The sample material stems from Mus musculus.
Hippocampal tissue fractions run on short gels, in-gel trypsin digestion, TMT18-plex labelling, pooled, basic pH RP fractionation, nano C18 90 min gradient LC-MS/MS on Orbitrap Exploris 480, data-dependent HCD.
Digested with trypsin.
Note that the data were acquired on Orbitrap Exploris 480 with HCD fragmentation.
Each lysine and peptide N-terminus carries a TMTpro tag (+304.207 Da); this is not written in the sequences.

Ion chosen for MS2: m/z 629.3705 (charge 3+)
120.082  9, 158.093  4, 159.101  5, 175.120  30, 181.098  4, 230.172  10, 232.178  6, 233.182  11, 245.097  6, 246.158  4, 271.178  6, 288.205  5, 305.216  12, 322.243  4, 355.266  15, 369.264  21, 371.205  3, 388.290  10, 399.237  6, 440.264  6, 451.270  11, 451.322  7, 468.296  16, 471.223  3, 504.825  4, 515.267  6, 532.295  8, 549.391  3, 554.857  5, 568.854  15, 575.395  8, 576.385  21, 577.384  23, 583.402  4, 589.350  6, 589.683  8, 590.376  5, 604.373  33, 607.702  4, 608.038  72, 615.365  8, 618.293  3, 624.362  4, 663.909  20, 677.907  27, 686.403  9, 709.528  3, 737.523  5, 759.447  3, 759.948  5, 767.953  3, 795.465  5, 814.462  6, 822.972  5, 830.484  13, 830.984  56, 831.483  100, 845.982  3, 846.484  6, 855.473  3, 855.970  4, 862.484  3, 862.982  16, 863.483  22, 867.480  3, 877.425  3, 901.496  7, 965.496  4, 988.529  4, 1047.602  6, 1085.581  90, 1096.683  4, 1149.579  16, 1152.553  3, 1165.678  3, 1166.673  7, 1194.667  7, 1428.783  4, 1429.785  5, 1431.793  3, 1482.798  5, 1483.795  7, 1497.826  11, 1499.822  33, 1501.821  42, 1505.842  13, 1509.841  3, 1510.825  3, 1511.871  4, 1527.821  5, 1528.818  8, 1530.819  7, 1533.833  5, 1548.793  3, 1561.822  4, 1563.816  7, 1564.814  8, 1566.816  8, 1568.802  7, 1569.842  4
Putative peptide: KPSSQAFPM(+15.99)IR 99%
Calculated mass: 1885.0741 Da | Intensity explained: 37% | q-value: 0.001 | Protein's organism: Mus musculus | Precursor neutral mass: 1885.090 Da | Residues the ladder does not order: P2-S3, P8-M9
Ions assigned: y1 = 175.120; y2 = 288.205; y4 = 532.295; y8 = 965.496; y10 = 1149.579; b1 = 737.523; b1(2+) = 369.264; b4(2+) = 504.825; b5(2+) = 568.854; b6(2+) = 604.373; b7(2+) = 677.907; y1-17 = 158.093; y2-17 = 271.178; y4-64 = 468.296; y4-17 = 515.267; y5-64 = 615.365; y6-64 = 686.403; y7-64 = 814.462; y8-64 = 901.496; y9-64 = 988.529; y10-64 = 1085.581; a1 = 709.528; p-64(3+) = 608.038; imm. F = 120.082; intact tag = 305.216